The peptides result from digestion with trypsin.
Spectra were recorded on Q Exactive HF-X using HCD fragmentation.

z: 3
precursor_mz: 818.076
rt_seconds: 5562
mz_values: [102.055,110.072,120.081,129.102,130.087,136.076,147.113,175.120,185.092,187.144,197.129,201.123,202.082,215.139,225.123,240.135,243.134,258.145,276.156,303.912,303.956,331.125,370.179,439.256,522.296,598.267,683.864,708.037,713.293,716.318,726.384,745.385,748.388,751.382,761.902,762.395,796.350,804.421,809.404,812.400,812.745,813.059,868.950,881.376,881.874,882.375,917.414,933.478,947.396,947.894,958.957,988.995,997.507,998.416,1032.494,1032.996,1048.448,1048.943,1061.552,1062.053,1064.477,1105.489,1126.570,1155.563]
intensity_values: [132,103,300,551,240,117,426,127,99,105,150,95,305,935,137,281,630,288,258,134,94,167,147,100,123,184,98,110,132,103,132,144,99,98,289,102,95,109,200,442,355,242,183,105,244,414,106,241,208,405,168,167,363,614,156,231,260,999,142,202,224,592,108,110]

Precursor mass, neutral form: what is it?
The calculation (m/z − 1.00728) × 3 returns 2451.206 Da.

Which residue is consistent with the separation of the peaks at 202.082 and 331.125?
Between the peaks lies a gap of 129.043, matching glutamate (E), for which the residue mass is 129.043.

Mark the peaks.
102.055 immonium E, 120.081 immonium F, 129.102 y1-H2O, 130.087 y1-NH3, 147.113 y1, 202.082 b2, 258.145 y2-H2O, 276.156 y2, 331.125 b3, 683.864 y11(2+), 708.037 y17(3+), 716.318 b6, 748.388 y12(2+), 812.400 y13(2+), 868.950 y14(2+), 933.478 y15(2+), 958.957 b16(2+), 988.995 y16-NH3(2+), 997.507 y16(2+), 1032.494 b17(2+), 1032.996 b17(2+) iso1, 1061.552 y17(2+), 1062.053 y17(2+) iso1

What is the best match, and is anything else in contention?
SNEKQELQELNDRFANFIEK (99%)